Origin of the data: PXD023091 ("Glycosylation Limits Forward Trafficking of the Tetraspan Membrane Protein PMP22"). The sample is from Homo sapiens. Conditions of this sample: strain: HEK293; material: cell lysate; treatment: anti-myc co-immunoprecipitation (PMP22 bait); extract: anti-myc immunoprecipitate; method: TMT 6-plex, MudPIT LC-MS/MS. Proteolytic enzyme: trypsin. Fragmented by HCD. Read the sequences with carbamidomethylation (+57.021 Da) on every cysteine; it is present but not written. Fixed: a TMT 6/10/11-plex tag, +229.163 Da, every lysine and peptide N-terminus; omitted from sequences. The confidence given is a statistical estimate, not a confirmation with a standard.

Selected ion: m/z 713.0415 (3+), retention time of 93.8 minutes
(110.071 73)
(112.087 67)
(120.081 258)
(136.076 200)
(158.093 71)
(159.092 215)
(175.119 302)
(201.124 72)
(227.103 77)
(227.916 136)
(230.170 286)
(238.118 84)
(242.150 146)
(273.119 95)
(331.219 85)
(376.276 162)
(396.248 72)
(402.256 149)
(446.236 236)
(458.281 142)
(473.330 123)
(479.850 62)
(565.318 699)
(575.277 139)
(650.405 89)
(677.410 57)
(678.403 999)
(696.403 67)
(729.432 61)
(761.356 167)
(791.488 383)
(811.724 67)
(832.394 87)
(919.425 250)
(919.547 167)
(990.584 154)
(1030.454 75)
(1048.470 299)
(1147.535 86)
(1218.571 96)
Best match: TAYILQAVESAWEGVDR - almost certain
Modified residues: only the fixed ones; Elemental formula: C93[13C]4H150N23[15N]O30; Matched intensity: 79%; Bonds covered: 14 of 16; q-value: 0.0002; Protein: Activating signal cointegrator 1 complex subunit 2 (ASCC2, Q9H1I8); Position in protein: 392-408; Taxon: Homo sapiens; Measured neutral mass: 2136.103 Da
Peaks accounted for: 112.087 [immonium R-NH3] | 136.076 [immonium Y] | 158.093 [y1-NH3+] | 159.092 [immonium W] | 175.119 [y1+] | 230.170 [tag ion] | 242.150 [int(LQ)] | 273.119 [y2-NH3+] | 331.219 [b1+] | 402.256 [b2+] | 446.236 [y4+] | 565.318 [b3+] | 575.277 [y5+] | 650.405 [a4+] | 678.403 [b4+] | 761.356 [y6+] | 791.488 [b5+] | 832.394 [y7+] | 919.425 [y8+] | 919.547 [b6+] | 990.584 [b7+] | 1030.454 [y9-H2O+] | 1048.470 [y9+] | 1147.535 [y10+] | 1218.571 [y11+]